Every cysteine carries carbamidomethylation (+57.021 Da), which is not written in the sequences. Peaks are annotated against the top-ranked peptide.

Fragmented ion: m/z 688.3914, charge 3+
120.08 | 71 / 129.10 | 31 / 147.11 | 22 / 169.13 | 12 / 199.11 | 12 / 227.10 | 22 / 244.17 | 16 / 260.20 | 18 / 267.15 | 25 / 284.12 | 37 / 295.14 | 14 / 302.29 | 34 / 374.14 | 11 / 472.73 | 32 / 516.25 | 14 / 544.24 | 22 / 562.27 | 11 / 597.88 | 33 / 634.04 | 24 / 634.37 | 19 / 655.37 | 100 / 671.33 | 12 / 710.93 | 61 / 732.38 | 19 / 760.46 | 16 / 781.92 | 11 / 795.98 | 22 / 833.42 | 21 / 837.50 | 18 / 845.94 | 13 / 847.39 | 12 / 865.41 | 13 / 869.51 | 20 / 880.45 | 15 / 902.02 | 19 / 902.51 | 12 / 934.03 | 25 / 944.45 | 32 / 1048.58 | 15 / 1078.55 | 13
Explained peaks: 655.37 is y17 3+; 710.93 is y12 2+; 597.88 is y10 2+; 129.10 is y1-H2O; 934.03 is y16 2+; 544.24 is b5; 147.11 is y1; 795.98 is y14 2+; 869.51 is y15 2+; 902.02 is y16-CH4SO 2+; 732.38 is b13 2+; 837.50 is y15-CH4SO 2+; 260.20 is y2; 760.46 is y13 2+; 516.25 is a5; 845.94 is b15 2+; 169.13 is a2; 781.92 is b14 2+; 374.14 is int(PEM(ox))
Candidate sequences:
1. VPEM(ox)AVPEVRLPEVQLLK	99%
Theoretical neutral mass: 2062.1496 Da | Error: +1.3 ppm | Bonds covered: 12 of 17 | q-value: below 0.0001 | Protein: Periaxin (PRX, Q9BXM0) | Protein's organism: Homo sapiens

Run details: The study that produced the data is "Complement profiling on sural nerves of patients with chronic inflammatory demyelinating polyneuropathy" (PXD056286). The sample originates from Homo sapiens. Experimental condition: material: sural nerve. Proteolytic enzyme: trypsin. Instrument: Q Exactive HF (fragmentation by HCD).